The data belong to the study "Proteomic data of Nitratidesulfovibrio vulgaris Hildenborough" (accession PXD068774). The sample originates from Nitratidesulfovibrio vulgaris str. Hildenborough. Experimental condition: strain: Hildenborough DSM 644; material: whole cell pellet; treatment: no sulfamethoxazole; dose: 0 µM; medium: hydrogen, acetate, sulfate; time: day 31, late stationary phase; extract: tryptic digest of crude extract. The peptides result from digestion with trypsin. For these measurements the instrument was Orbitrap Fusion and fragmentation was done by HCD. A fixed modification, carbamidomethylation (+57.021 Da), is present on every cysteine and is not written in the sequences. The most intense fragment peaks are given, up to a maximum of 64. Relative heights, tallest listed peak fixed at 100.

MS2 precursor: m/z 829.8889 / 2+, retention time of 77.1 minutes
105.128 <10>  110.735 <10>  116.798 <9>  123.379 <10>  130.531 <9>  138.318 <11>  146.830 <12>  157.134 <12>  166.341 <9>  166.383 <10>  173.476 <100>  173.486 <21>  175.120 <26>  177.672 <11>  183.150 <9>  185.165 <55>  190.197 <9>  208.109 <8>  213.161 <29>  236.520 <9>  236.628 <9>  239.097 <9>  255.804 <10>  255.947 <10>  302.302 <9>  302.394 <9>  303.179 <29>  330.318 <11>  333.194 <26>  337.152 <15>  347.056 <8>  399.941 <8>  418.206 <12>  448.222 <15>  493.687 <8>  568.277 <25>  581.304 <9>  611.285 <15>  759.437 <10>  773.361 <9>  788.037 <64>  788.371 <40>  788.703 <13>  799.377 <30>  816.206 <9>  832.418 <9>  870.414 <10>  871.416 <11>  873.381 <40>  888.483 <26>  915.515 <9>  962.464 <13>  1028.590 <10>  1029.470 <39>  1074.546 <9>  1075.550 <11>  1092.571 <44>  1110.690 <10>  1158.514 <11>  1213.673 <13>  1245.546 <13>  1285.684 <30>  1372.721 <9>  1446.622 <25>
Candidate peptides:
1. VLSNSEGVFDYDWK [99%]
Formula: C76H107N17O25
Intensity explained: 24%
Bond coverage: 8 of 13
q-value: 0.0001
Protein match: Methyl-accepting chemotaxis protein (DVU_1869, Q72AX1)
Location: 235-248
Residues whose order the peaks leave open: V1-L2, S3-N4, G7-V8, F9-D10, W13-K14
Identified fragments: {"y2+": 333.194, "y3+": 448.222, "y4+": 611.285, "y6+": 873.381, "y8+": 1029.470, "y9+": 1158.514, "y10+": 1245.546, "y12+": 1446.622, "b2+": 213.161, "a2+": 185.165}
Apparently also in the isolation window: AITSPLLEDVSIDGAR [z=2] - y1+ 175.120, y3+ 303.179, y4+ 418.206, y8+ 832.418, y10+ 1074.546